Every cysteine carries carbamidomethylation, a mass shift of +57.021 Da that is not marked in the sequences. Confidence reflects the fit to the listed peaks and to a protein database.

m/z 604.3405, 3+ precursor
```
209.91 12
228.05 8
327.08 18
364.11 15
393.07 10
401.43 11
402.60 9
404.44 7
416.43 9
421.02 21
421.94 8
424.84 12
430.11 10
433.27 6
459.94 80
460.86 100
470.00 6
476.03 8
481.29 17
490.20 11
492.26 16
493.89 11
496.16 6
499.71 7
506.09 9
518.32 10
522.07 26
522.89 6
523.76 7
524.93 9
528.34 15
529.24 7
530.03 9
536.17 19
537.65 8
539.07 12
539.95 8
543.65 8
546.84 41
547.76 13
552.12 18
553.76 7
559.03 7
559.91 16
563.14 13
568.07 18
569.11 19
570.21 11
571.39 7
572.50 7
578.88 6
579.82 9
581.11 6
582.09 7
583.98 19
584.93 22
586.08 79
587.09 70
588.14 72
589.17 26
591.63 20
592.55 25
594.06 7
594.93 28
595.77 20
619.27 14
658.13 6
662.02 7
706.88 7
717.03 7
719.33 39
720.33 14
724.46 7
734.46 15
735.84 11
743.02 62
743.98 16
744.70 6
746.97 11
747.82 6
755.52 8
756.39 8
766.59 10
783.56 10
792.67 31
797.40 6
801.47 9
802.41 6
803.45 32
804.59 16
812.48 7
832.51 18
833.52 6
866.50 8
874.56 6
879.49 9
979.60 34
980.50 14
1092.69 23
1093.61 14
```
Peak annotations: 228.05 (b2); 327.08 (b3); 364.11 (y3); 492.26 (y4); 523.76 (y9^2); 546.84 (b10^2); 588.14 (y5-H2O); 589.17 (y5-H2O iso1); 719.33 (y6); 720.33 (y6 iso1); 724.46 (b13^2); 743.02 (y13^2); 792.67 (y14^2); 832.51 (y7); 833.52 (y7 iso1); 866.50 (b8); 979.60 (b9); 980.50 (b9 iso1); 1092.69 (b10); 1093.61 (b10 iso1)
Best candidate: LNVPIDLTLLLNQCGK (very high, 99%)
Elemental formula: C80H139N21O24S; Calculated mass: 1810.0023 Da; Error: -1.4 ppm; Explained intensity: 28%; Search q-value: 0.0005; Neutral mass: 1810.000 Da

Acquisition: The protease used was trypsin. The experiment used CID for fragmentation. Fragment tolerance: 0.5 m/z.